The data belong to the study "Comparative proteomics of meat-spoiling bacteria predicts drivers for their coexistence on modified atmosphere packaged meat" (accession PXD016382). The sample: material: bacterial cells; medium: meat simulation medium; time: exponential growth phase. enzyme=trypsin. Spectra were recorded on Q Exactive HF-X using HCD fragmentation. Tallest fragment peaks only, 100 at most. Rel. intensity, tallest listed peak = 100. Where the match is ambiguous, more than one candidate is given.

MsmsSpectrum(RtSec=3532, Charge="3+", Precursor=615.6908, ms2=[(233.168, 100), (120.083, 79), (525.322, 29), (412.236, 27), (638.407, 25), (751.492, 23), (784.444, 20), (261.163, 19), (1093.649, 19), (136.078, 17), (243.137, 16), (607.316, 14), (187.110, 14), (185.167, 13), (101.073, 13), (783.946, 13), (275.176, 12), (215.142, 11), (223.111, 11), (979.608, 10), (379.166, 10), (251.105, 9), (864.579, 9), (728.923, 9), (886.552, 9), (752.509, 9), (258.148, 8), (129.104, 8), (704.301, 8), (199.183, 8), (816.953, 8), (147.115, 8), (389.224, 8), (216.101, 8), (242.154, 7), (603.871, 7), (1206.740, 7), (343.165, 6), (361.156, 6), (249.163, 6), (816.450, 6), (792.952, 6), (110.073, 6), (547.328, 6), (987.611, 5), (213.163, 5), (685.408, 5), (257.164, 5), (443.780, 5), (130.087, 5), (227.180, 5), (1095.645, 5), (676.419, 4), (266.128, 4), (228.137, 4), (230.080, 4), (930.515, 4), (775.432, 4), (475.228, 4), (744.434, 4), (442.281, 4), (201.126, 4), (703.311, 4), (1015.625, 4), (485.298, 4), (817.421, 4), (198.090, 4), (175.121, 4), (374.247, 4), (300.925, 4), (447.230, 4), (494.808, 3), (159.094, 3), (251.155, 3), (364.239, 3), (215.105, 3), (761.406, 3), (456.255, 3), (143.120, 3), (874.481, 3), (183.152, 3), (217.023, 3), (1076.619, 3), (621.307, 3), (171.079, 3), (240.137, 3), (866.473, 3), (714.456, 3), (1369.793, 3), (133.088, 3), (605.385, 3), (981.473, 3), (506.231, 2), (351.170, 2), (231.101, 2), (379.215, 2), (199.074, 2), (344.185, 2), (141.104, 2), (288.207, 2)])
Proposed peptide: FIQSYINDLLILHQK
Probability correct: 99%
Lower-ranked matches: n/a
Modifications: none
Molecular formula: C87H137N21O23
Error: +16.8 ppm
Intensity explained: 71%
Bond coverage: 13 of 14
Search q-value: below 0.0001
Source protein: histidine kinase (CKN69_08245, A0A2R7ZZ88)
Location: 95-109
Protein's organism: Carnobacterium divergens
Annotated peaks: 101.073: immonium Q | 110.073: immonium H | 120.083: immonium F | 129.104: y1-H2O | 130.087: y1-NH3 | 136.078: immonium Y | 147.115: y1 | 198.090: int QS-H2O | 199.183: int LL-CO | 216.101: int QS | 223.111: int SY-CO | 227.180: int LL | 228.137: int IN | 230.080: int ND | 233.168: a2 | 242.154: int IQ | 251.105: int SY | 251.155: int LH | 257.164: y2-H2O | 258.148: y2-NH3 | 261.163: b2 | 266.128: int HQ | 275.176: y2 | 343.165: int IND | 361.156: int QSY-H2O | 364.239: int ILH | 379.166: int QSY | 379.215: int LHQ | 389.224: b3 | 412.236: y3 | 456.255: int INDL | 506.231: int YIND | 525.322: y4 | 547.328: y9^2 | 603.871: y10^2 | 621.307: b5-H2O | 638.407: y5 | 685.408: y11^2 | 728.923: y12^2 | 751.492: y6 | 783.946: y13-H2O^2 | 784.444: y13-NH3^2 | 792.952: y13^2 | 864.579: y7 | 979.608: y8 | 981.473: b8 | 1076.619: y9-NH3 | 1093.649: y9 | 1206.740: y10 | 1369.793: y11
Apparently also in the isolation window: IETPIMILTAK/2 at m/z 615.37, with 243.137: b2 | 344.185: b3 | 676.419: y6 | 886.552: y8 | 987.611: y9